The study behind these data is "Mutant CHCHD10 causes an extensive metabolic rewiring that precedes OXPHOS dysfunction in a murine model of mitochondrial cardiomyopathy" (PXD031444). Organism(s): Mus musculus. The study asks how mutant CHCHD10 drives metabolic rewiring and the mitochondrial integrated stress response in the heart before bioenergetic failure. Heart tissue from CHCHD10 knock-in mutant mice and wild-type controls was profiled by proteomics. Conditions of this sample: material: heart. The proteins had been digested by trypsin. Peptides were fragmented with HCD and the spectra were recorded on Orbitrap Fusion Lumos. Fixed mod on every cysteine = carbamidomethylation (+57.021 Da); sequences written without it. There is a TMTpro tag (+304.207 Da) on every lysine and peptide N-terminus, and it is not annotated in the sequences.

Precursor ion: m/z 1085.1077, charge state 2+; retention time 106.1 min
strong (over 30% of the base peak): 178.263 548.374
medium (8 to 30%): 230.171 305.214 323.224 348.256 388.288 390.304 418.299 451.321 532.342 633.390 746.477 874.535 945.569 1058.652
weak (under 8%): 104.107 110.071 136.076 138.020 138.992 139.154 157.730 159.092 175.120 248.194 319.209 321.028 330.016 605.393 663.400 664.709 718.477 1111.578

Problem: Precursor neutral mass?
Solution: 2168.201 Da, from (m/z − 1.00728) × 2.

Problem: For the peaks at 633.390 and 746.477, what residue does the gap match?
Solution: Between the peaks lies a gap of 113.087, matching leucine or isoleucine (L/I), for which the residue mass is 113.084.

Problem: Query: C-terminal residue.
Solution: Lysine, i.e. K.

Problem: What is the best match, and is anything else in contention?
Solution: INTLQAIWMMDPK
Confidence in the match: 0.99
Other possibilities: none in contention

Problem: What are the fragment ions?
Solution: 159.09 [imm W]; 305.21 [whole tag]; 390.30 [a1]; 418.30 [b1]; 451.32 [y1]; 532.34 [b2]; 548.37 [y2]; 605.39 [a3]; 633.39 [b3]; 663.40 [y3]; 718.48 [a4]; 746.48 [b4]; 874.54 [b5]; 945.57 [b6]; 1058.65 [b7]

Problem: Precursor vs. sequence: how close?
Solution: Calculated m/z: 1085.1064; error: +1.2 ppm.

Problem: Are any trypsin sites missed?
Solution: No missed sites.